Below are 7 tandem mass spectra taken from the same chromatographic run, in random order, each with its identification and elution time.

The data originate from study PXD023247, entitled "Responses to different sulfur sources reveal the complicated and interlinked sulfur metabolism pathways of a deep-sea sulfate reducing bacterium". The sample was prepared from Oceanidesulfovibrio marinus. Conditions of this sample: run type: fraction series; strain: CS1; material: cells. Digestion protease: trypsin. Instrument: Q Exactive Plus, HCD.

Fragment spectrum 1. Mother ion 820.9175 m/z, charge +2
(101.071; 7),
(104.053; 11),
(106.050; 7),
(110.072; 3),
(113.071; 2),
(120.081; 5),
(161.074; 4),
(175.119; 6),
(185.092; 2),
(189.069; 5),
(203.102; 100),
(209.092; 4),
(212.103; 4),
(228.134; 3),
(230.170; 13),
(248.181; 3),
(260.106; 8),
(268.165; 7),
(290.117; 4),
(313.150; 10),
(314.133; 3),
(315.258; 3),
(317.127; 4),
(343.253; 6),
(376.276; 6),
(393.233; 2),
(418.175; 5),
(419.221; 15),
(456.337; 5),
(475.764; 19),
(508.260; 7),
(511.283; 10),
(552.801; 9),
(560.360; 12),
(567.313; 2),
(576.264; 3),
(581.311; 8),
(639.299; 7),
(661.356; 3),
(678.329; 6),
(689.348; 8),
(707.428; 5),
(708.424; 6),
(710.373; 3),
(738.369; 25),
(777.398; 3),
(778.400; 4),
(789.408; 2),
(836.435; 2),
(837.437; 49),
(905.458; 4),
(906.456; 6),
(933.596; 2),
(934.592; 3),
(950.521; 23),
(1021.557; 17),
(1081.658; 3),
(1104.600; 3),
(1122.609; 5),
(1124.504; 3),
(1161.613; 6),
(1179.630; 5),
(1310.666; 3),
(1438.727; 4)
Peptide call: [TMT6plex]-YDMVVLATGMQPS (prob. 99%)
Peak annotations: 101.07 (imm(Q)), 104.05 (imm(M)), 106.05 (y1), 161.07 (internal GM-CO), 185.09 (y2-H2O), 189.07 (internal GM), 203.10 (y2), 230.17 (intact tag), 260.11 (internal MQ), 290.12 (internal TGM), 313.15 (y3-H2O), 314.13 (y3-NH3), 317.13 (internal GMQ), 393.23 (b1), 418.18 (internal TGMQ), 508.26 (b2), 639.30 (b3), 710.37 (a4), 738.37 (b4), 837.44 (b5), 950.52 (b6), 1021.56 (b7), 1104.60 (b8-H2O), 1122.61 (b8), 1161.61 (b9-H2O), 1179.63 (b9), 1310.67 (b10), 1438.73 (b11)
Elution time: 51.3 minutes

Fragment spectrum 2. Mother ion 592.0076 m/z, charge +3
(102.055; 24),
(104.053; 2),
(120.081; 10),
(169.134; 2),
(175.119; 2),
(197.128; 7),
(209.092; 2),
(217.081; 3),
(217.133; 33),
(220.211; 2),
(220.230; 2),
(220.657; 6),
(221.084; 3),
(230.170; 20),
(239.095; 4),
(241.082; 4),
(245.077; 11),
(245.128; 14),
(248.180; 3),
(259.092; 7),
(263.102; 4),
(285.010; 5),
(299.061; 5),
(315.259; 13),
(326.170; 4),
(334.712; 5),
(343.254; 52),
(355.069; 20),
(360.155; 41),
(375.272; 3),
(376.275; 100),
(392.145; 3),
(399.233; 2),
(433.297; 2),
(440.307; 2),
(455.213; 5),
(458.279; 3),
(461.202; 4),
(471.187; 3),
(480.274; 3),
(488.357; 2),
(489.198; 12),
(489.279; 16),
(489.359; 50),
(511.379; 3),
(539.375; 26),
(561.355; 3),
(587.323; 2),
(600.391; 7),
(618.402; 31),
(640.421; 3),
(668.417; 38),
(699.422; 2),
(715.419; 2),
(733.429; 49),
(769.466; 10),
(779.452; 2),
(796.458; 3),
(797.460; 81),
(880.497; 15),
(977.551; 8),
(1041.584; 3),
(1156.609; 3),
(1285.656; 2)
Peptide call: [TMT6plex]-IPVEEPFDEIK[TMT6plex] (prob. 99%)
Peak annotations: 102.06 (imm(E)), 120.08 (imm(F)), 169.13 (internal PV-CO), 197.13 (internal PV), 217.08 (internal DE-CO), 217.13 (internal PF-CO), 230.17 (intact tag), 241.08 (internal EE-H2O), 245.08 (internal DE), 245.13 (internal PF), 259.09 (internal EE), 263.10 (internal FD), 315.26 (a1), 326.17 (internal PVE), 343.25 (b1), 360.16 (internal PFD), 376.28 (y1), 392.15 (internal FDE), 440.31 (b2), 455.21 (internal PVEE), 480.27 (y6-H2O 2+), 489.20 (internal EPFD), 489.28 (y6 2+), 489.36 (y2), 511.38 (a3), 539.38 (b3), 600.39 (y3-H2O), 618.40 (y3), 640.42 (a4), 668.42 (b4), 715.42 (y4-H2O), 733.43 (y4), 769.47 (a5), 779.45 (b5-H2O), 797.46 (b5), 880.50 (y5), 977.55 (y6), 1041.58 (b7), 1156.61 (b8), 1285.66 (b9)
Elution time: 48.0 minutes

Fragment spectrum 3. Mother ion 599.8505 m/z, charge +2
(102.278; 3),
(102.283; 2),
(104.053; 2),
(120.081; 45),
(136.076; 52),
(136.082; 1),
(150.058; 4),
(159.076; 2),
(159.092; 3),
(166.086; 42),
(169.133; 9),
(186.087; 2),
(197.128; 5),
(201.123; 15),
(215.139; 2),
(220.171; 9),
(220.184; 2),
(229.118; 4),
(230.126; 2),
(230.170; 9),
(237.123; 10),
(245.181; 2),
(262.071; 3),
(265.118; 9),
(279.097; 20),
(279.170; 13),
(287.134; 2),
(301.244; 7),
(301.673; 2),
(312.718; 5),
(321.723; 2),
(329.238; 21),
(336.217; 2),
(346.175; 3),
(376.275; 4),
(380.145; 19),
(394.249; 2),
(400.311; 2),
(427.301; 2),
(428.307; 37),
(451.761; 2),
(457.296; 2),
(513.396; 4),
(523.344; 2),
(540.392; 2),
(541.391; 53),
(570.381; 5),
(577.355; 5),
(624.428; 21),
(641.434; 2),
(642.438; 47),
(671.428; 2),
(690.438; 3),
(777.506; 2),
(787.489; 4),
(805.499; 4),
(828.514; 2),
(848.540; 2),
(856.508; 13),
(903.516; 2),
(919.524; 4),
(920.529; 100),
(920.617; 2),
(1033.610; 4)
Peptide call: [TMT6plex]-VVITYDLF (prob. 99%)
Peak annotations: 120.08 (imm(F)), 136.08 (imm(Y)), 166.09 (y1), 197.13 (internal IT-H2O), 201.12 (internal DL-CO), 215.14 (internal IT), 229.12 (internal DL), 230.17 (intact tag), 237.12 (internal TY-CO), 265.12 (internal TY), 279.10 (internal YD), 279.17 (y2), 301.24 (a1), 329.24 (b1), 380.15 (internal TYD), 400.31 (a2), 428.31 (b2), 513.40 (a3), 541.39 (b3), 624.43 (b4-H2O), 642.44 (b4), 777.51 (a5), 787.49 (b5-H2O), 805.50 (b5), 920.53 (b6), 1033.61 (b7)
Elution time: 57.3 minutes

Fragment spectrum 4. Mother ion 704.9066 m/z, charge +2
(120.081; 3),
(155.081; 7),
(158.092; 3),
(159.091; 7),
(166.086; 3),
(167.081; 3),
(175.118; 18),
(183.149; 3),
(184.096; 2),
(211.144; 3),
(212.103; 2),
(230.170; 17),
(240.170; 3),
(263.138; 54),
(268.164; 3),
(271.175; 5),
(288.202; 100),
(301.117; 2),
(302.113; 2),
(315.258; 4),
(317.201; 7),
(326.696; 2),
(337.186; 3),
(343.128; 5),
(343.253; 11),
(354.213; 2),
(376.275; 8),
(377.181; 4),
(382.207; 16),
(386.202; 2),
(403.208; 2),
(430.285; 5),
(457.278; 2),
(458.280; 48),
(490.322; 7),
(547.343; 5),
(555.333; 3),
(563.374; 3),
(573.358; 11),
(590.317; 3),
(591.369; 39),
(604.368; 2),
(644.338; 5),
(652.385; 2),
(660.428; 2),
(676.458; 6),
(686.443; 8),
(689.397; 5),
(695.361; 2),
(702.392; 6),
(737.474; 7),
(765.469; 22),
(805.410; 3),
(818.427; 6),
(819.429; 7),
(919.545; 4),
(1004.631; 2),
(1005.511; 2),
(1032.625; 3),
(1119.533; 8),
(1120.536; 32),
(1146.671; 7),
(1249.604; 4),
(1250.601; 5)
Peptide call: [TMT6plex]-LDPPLPGLNPF (prob. 99%)
Peak annotations: 120.08 (imm(F)), 166.09 (y1), 230.17 (intact tag), 263.14 (y2), 268.16 (internal LPG), 315.26 (a1), 343.25 (b1), 377.18 (y3), 382.21 (internal PGLN), 430.29 (a2), 458.28 (b2), 555.33 (b3), 644.34 (y6), 652.39 (b4), 737.47 (a5), 765.47 (b5), 919.55 (b7), 1004.63 (a8), 1032.63 (b8), 1146.67 (b9)
Elution time: 57.4 minutes

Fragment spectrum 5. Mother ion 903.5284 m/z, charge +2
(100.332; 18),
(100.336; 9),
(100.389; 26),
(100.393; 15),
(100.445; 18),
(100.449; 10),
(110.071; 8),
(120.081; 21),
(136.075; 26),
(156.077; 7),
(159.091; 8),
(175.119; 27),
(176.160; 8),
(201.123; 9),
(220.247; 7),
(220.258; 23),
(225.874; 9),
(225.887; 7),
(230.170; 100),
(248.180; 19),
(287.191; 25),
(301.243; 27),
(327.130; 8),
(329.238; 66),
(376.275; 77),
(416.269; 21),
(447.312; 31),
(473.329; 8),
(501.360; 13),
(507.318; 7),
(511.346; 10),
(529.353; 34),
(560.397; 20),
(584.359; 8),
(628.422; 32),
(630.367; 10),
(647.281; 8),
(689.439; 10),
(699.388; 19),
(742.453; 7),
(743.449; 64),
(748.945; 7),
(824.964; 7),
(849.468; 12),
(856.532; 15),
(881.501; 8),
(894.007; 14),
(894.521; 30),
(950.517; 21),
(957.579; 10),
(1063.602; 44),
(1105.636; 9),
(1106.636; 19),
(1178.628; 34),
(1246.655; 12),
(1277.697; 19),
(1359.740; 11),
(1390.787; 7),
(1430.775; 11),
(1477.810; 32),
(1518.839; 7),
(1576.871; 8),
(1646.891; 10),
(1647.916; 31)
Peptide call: [TMT6plex]-VSLVDLTC[Carbamidomethyl]ELAK[TMT6plex] (prob. 99%)
Peak annotations: 201.12 (internal SL), 230.17 (intact tag), 301.24 (a1), 329.24 (b1), 376.28 (y1), 416.27 (b2), 447.31 (y2), 501.36 (a3), 511.35 (b3-H2O), 529.35 (b3), 560.40 (y3), 628.42 (b4), 689.44 (y4), 743.45 (b5), 849.47 (y5), 856.53 (b6), 894.52 (precursor-H2O 2+), 950.52 (y6), 957.58 (b7), 1063.60 (y7), 1178.63 (y8), 1246.66 (b9), 1277.70 (y9), 1359.74 (b10), 1390.79 (y10), 1430.78 (b11), 1477.81 (y11)
Elution time: 54.7 minutes

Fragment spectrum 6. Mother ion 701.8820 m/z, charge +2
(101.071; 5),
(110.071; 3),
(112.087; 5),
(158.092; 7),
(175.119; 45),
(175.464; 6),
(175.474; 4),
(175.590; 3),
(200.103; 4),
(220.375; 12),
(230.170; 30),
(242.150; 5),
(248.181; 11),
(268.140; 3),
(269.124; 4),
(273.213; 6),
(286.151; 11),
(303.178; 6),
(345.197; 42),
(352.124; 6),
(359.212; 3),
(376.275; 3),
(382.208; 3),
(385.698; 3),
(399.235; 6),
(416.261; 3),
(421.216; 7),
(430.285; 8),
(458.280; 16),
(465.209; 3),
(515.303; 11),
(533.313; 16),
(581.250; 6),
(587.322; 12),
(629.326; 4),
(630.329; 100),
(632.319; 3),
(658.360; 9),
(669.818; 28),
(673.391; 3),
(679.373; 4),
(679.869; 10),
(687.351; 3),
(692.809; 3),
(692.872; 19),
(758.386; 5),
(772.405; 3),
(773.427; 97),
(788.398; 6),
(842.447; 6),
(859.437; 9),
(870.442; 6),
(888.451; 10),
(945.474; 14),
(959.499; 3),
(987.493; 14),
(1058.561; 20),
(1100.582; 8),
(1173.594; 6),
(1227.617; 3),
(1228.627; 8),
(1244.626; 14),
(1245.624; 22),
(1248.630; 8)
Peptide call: [TMT6plex]-DLGN[Deamidated]GTAQLQR (prob. 99%)
Peak annotations: 101.07 (imm(Q)), 112.09 (imm(R-NH3)), 158.09 (y1-NH3), 175.12 (y1), 200.10 (internal AQ), 230.17 (intact tag), 242.15 (internal QL), 286.15 (y2-NH3), 303.18 (y2), 345.20 (b1), 399.24 (y3-NH3), 416.26 (y3), 430.29 (a2), 458.28 (b2), 515.30 (b3), 630.33 (b4), 687.35 (b5), 692.87 (precursor-H2O 2+), 773.43 (y7), 788.40 (b6), 859.44 (b7), 870.44 (y8-H2O), 888.45 (y8), 945.47 (y9), 959.50 (a8), 987.49 (b8), 1058.56 (y10), 1100.58 (b9), 1228.63 (b10)
Elution time: 19.8 minutes

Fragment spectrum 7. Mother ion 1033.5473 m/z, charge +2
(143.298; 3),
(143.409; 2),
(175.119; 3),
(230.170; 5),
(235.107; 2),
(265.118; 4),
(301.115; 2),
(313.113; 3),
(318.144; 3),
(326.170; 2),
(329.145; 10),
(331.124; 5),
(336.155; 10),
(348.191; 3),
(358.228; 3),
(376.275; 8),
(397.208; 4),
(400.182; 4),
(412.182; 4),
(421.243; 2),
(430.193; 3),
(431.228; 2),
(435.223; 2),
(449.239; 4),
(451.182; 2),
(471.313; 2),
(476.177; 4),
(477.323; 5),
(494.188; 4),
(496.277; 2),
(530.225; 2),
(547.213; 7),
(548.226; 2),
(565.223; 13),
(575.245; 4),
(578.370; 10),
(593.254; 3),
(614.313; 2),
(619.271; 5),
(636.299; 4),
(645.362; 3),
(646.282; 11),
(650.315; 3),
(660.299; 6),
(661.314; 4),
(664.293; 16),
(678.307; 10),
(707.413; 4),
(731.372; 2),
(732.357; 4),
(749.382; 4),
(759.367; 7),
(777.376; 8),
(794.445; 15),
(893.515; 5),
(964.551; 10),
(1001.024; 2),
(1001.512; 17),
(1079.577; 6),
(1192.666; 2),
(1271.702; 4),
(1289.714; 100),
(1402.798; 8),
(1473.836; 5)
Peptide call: VGGDTYAIPLDAVSETTK[TMT6plex] (prob. 99%)
Peak annotations: 230.17 (intact tag), 235.11 (internal YA), 265.12 (internal TY), 318.14 (internal TYA-H2O), 326.17 (internal PLD), 329.15 (b4), 331.12 (internal GGDT), 336.16 (internal TYA), 348.19 (internal YAI), 376.28 (y1), 397.21 (internal PLDA), 412.18 (b5-H2O), 430.19 (b5), 449.24 (internal TYAI), 451.18 (internal DTYA), 477.32 (y2), 496.28 (internal PLDAV), 575.25 (b6-H2O), 578.37 (y3), 593.25 (b6), 636.30 (a7), 645.36 (y10 2+), 646.28 (b7-H2O), 664.29 (b7), 707.41 (y4), 749.38 (a8), 759.37 (b8-H2O), 777.38 (b8), 794.45 (y5), 893.52 (y6), 964.55 (y7), 1079.58 (y8), 1192.67 (y9), 1271.70 (y10-H2O), 1289.71 (y10), 1402.80 (y11), 1473.84 (y12)
Elution time: 42.4 minutes